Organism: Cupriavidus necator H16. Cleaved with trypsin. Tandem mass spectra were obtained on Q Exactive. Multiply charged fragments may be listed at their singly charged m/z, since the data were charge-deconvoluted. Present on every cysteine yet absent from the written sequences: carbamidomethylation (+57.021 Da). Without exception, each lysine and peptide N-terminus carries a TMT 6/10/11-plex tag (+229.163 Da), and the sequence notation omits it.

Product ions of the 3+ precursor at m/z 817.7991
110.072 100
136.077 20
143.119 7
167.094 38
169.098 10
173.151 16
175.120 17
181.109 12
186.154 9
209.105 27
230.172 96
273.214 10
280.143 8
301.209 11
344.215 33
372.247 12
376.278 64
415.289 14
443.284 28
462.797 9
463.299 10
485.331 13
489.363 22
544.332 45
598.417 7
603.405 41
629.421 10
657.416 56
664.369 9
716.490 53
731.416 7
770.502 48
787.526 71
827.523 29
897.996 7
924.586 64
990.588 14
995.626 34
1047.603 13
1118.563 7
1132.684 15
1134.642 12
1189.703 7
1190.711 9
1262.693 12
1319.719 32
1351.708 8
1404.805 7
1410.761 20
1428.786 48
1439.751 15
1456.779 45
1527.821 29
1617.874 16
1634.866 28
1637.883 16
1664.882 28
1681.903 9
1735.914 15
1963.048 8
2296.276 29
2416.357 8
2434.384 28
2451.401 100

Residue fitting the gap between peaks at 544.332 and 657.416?
Gap 113.084: leucine or isoleucine (L/I), residue mass 113.084.

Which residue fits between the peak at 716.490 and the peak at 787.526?
A residue mass of 71.037, that of alanine (A), matches the observed gap of 71.036.

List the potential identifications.
NVTIIGYGSQGHAHALNLK
Probability correct: 99%
Close rivals: none

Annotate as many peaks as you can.
110.072  immonium H
136.077  immonium Y
181.109  internal HA-CO
209.105  internal HA
230.172  cleaved tag
280.143  internal AHA
344.215  b1
376.278  y1
415.289  a2
443.284  b2
462.797  y6^2+
463.299  y6^2+ isotope
489.363  y2
544.332  b3
603.405  y3
629.421  a4
657.416  b4
716.490  y4
731.416  y12^2+
770.502  b5
787.526  y5
827.523  b6
897.996  y15^2+
924.586  y6
990.588  b7
995.626  y7
1047.603  b8
1132.684  y8
1134.642  b9
1189.703  y9
1190.711  y9 isotope
1262.693  b10
1319.719  b11
1404.805  y11
1428.786  a12
1439.751  b12-NH3
1456.779  b12
1527.821  b13
1664.882  b14
1681.903  y14
1735.914  b15
1963.048  b17
2451.401  parent

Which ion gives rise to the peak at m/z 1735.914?
The ion b15 accounts for m/z 1735.914: the first 15 residues (NVTIIGYGSQGHAHA), charge 1+.

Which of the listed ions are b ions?
b1, b2, b3, b4, b5, b6, b7, b8, b9, b10, b11, b12, b13, b14, b15 and b17.

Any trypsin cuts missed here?
No, none.